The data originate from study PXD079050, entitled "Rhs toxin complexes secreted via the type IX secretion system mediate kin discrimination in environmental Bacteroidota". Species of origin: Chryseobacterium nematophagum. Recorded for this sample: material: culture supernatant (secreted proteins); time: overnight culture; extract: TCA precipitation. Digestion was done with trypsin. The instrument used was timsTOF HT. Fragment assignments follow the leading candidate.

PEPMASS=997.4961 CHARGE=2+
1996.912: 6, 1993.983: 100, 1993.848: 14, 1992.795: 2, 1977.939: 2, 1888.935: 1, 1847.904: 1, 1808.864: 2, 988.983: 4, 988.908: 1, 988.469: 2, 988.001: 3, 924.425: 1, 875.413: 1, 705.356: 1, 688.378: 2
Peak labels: 705.356 y5, 1808.864 y14, 688.378 b6, 988.983 prec-NH3++, 1993.983 prec
Peptide: GKQFINAQC[Carbamidomethyl]EIWDEKK
Confidence: 0.90
Modified residues: carbamidomethylation on C9
Elemental formula: C88H136N24O27S
Monoisotopic mass: 1992.9727 Da
Precursor mass error: +2.5 ppm
Intensity explained: 76%
Bonds covered: 3 of 15
Source protein: PaaI family thioesterase (D1632_03010, A0A3M7LH84)
Residues: 110-125
Organism: Chryseobacterium nematophagum
Precursor neutral mass: 1992.978 Da